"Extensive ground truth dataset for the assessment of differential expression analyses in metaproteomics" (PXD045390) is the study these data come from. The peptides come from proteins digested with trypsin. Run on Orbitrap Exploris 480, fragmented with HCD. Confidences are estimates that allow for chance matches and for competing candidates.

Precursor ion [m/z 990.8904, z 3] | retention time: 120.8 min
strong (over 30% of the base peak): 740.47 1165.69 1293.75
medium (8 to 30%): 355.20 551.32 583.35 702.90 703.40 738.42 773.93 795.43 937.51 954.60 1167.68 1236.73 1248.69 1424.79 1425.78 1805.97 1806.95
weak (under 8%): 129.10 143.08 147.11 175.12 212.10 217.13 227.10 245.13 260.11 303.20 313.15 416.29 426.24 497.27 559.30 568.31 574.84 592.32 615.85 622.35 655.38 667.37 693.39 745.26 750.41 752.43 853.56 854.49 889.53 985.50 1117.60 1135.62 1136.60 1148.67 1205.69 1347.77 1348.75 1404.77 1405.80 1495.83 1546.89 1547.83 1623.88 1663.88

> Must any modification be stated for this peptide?
No reportable modification.

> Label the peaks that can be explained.
1165.69 y11
740.47 y7
1293.75 y13
551.32 internal-PEKPV
1424.79 y14
583.35 y11^2+
355.20 internal-PEK
1236.73 y12
937.51 b9
1805.97 b19
738.42 b15^2+
703.40 b14^2+ M+1
702.90 b14^2+
773.93 b16^2+
1248.69 b12
954.60 y9
416.29 y4
303.20 y3
147.11 y1
693.39 b7
129.10 y1-H2O
853.56 y8
143.08 b2
655.38 internal-PFPTIV
1623.88 y17
615.85 b12-H2O^2+
245.13 internal-PF
568.31 b11^2+
1495.83 y15
497.27 b5
313.15 internal-PNT
1405.80 y28-H2O^2+
212.10 internal-PN
1347.77 b13
1148.67 y11-NH3
217.13 internal-PF-CO
1117.60 b11-H2O
559.30 b11-H2O^2+
574.84 y11-NH3^2+
260.11 internal-AMG
227.10 internal-PE
1135.62 b11
426.24 internal-APEK

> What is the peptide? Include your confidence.
- AAPEKPVPFPTIVGAAMGAPNTLPQVLGVK, probability 0.99

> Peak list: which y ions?
y1, y3, y4, y7, y8, y9, y11, y12, y13, y14, y15 and y17.

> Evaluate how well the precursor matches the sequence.
From the calculated m/z, 990.8877, an error of +2.7 ppm follows.

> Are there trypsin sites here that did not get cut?
None present.

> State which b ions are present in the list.
b2, b5, b7, b9, b11, b12, b13, b14, b15, b16 and b19.